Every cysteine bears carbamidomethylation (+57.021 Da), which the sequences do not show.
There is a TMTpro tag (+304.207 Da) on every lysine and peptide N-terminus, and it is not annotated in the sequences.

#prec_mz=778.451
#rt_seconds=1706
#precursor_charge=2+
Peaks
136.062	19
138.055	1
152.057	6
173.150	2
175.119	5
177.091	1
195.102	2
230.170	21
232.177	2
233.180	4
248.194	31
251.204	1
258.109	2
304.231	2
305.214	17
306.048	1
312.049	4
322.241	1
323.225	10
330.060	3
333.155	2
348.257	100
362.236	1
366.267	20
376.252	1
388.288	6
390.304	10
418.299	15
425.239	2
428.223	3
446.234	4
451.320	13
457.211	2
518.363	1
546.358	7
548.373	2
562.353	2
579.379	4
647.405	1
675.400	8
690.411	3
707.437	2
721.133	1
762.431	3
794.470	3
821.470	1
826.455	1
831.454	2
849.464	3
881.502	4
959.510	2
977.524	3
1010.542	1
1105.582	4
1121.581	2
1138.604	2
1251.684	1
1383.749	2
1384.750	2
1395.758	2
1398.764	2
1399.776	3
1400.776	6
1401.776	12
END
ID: LQESSQQK
P(correct): 0.99
Mods: only the fixed ones | Molecular formula: C54[13C]14H116N14[15N]4O22 | Calculated mass: 1554.8863 Da | Protein match: Deoxynucleotidyltransferase terminal-interacting protein 2 (Dnttip2, Q8R2M2) | Protein positions: 13-20 | Protein's organism: Mus musculus | Neutral mass: 1554.887 Da | Residues whose order the peaks leave open: none
Peak assignments: 305.21: whole tag | 390.30: a1 | 418.30: b1 | 451.32: y1 | 518.36: a2 | 546.36: b2 | 562.35: y2-NH3 | 579.38: y2 | 647.41: a3 | 675.40: b3 | 690.41: y3-NH3 | 707.44: y3 | 762.43: b4 | 794.47: y4 | 821.47: a5 | 831.45: b5-H2O | 849.46: b5 | 881.50: y5 | 959.51: b6-H2O | 977.52: b6 | 1010.54: y6 | 1105.58: b7 | 1121.58: y7-NH3 | 1138.60: y7

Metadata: The material is from Mus musculus. Experimental condition: run type: fraction series; material: leukemia cells from xenograft; health: CRLF2-rearranged Ph-like B-cell acute lymphoblastic leukemia; treatment: ruxolitinib in vivo; extract: TiO2 phosphopeptide enrichment; mixed channels: ruxolitinib 0, 3, 7, 28, 56 days in two xenograft models; fraction: 18. Digestion: trypsin. MS2 spectra: HCD, acquired on Q Exactive HF.